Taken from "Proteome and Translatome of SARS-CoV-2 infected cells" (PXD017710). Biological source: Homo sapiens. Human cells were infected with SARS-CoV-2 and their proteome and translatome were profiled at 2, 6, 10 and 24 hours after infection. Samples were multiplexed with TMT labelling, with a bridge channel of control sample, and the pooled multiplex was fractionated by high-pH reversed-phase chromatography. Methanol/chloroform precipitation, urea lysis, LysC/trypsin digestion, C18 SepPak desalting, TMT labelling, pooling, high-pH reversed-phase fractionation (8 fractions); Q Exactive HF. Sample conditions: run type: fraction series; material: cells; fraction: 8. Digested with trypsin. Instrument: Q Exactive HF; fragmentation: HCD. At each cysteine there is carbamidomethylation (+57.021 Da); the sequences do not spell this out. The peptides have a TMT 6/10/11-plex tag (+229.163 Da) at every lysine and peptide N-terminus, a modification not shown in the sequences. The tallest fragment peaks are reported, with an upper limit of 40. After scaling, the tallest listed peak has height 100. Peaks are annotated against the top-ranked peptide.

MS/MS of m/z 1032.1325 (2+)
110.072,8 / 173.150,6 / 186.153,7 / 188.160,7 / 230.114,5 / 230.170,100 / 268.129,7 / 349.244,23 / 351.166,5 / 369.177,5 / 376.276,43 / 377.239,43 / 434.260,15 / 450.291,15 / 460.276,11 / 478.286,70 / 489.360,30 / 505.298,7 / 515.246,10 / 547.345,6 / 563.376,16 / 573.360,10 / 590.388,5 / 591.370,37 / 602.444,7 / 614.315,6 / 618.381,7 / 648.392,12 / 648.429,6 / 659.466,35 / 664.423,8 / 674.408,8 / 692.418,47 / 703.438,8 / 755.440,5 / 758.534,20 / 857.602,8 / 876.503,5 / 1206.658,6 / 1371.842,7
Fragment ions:
y1: 376.276
y2: 489.360
y3: 602.444
y4: 659.466
y5: 758.534
y6: 857.602
y11: 1371.842
b1: 377.239
b2: 478.286
b3: 591.370
b4: 692.418
b6: 876.503
b9: 1206.658
b2-18: 460.276
b3-18: 573.360
b4-18: 674.408
a1: 349.244
a2: 450.291
a3: 563.376
a4: 664.423
internal-TQ: 230.114
internal-PSTTQ: 515.246
internal-PSTTQV: 614.315
intact tag: 230.170
Peptide: FTITPSTTQVVGILK, probability 0.99
Chemical formula: C90[13C]8H165N19[15N]2O26; Monoisotopic mass: 2062.2444 Da; Mass error: +2.9 ppm; Bonds covered: 11 of 14; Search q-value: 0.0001; Protein's organism: Homo sapiens